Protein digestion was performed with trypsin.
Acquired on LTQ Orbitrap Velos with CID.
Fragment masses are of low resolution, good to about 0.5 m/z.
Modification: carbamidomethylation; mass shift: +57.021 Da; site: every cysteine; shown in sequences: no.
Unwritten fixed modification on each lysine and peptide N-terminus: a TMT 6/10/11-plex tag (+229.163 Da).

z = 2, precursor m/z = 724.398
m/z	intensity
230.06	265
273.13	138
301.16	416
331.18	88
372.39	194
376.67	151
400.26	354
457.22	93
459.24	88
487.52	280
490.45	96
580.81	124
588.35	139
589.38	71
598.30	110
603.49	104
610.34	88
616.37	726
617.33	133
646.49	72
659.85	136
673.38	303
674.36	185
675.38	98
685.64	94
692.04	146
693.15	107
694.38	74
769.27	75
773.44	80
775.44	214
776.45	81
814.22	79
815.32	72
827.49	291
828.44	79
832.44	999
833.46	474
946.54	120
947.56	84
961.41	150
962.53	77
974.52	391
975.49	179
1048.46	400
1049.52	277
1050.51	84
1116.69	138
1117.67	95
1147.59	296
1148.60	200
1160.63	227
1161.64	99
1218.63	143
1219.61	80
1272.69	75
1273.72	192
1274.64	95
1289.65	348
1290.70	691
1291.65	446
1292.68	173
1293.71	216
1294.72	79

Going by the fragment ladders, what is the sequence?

Precursor m/z = 724.398, charge = 2+, neutral mass = 1446.781 Da.

The y-ion series, read from the C-terminus, with a start of 19.018 (water plus a proton):
y ion 775.44: +756.42 = an unresolved gap
y ion 832.44: +57.00 = G
y ion 961.41: +128.97 = E
y ion 1048.46: +87.05 = S
y ion 1147.59: +99.13 = V
Subtract the last y ion from the whole peptide (MH+): 300.20 = A with the terminal +229.16

b series, read from the N-terminus, beginning at a proton (1.007):
b1 301.16: +300.15 = A with the terminal +229.16
b2 400.26: +99.10 = V
b4 616.37: +216.11 = a gap consistent with D + T, or E + S
b5 673.38: +57.01 = G
b7 827.49: +154.11 = a gap consistent with G + P
b8 974.52: +147.03 = F
b9 1160.63: +186.11 = W
b10 1273.72: +113.09 = L/I
Remaining mass between the last b ion and MH+ - H2O: 156.06 = R

Together the steps give AVSEG(154.11 Da)FWLR, with each open stretch written as its mass. Read L as L or I.

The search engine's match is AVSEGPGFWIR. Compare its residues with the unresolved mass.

PG accounts for the 154.11 gap (calc. 154.074).
Peptide mass: 1446.782 Da (calculated).

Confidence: almost certain
Annotated peaks: 775.44 y6, 832.44 y7 +G, 961.41 y8 +E, 1048.46 y9 +S, 1147.59 y10 +V, 301.16 b1 +A, 400.26 b2 +V, 616.37 b4 +SE, 673.38 b5 +G, 827.49 b7 +PG, 974.52 b8 +F, 1160.63 b9 +W, 1273.72 b10 +I, 457.22 y3-NH3, 598.30 b4-H2O, 273.13 a1, 372.39 a2, 459.24 a3, 588.35 a4, 946.54 a8, 617.33 b4 iso1, 776.45 y6 iso1, 828.44 b7 iso1, 833.46 y7 iso1, 962.53 y8 iso1, 975.49 b8 iso1, 1049.52 y9 iso1, 1148.60 y10 iso1, 1161.64 b9 iso1, 1274.64 b10 iso1